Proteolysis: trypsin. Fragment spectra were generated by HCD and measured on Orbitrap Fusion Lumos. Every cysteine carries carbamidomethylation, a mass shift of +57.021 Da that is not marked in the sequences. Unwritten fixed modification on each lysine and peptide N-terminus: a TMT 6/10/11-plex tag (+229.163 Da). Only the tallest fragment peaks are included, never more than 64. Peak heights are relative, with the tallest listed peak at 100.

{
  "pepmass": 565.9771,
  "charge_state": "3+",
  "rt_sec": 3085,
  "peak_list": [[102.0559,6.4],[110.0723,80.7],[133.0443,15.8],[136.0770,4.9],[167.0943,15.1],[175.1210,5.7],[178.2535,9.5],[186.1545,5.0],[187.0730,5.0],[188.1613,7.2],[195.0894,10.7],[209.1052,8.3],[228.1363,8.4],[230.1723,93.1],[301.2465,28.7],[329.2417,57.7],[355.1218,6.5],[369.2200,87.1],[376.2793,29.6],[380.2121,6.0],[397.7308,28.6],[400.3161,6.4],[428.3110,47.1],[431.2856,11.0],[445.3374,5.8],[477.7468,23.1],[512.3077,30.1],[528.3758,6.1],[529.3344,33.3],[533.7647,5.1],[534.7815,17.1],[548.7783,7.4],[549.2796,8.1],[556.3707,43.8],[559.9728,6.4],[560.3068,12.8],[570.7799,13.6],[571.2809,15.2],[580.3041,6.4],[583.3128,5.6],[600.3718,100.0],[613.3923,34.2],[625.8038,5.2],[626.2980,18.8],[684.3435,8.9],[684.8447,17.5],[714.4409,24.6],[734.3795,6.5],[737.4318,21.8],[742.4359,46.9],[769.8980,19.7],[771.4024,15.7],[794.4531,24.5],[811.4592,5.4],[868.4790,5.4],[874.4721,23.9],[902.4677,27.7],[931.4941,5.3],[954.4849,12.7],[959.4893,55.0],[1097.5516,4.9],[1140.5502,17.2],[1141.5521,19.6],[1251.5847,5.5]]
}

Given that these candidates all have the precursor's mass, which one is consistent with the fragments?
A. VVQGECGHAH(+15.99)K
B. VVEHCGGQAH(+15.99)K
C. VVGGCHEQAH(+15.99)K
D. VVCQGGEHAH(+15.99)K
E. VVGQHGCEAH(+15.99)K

A
Count of matched b and y ions: 20 for A, 7 for B, 7 for C, 10 for D and 8 for E.

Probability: 90%
Identified fragments: 376.28 = y(1), 529.33 = y(2), 600.37 = y(3), 737.43 = y(4), 369.22 = y(4)^2, 794.45 = y(5), 397.73 = y(5)^2, 954.48 = y(6), 477.75 = y(6)^2, 1140.55 = y(8), 570.78 = y(8)^2, 684.34 = y(10)^2, 329.24 = b(1), 428.31 = b(2), 556.37 = b(3), 613.39 = b(4), 742.44 = b(5), 902.47 = b(6), 959.49 = b(7), 548.78 = b(8)^2, 512.31 = y(2)-17, 1251.58 = y(9)-17, 625.80 = y(9)-18^2, 626.30 = y(9)-17^2, 301.25 = a(1), 400.32 = a(2), 528.38 = a(3), 714.44 = a(5), 874.47 = a(6), 931.49 = a(7), 559.97 = p-18^3, 167.09 = internal GH-28, 187.07 = internal GE, 195.09 = internal GH, 209.11 = internal HA, 228.14 = internal VQ, 355.12 = internal CGH, 102.06 = immonium E, 110.07 = immonium H, 133.04 = immonium C(cam), 230.17 = whole tag, 549.28 = b(8)^2+i, 560.31 = p-18^3+i, 571.28 = y(8)^2+i, 1141.55 = y(8)+i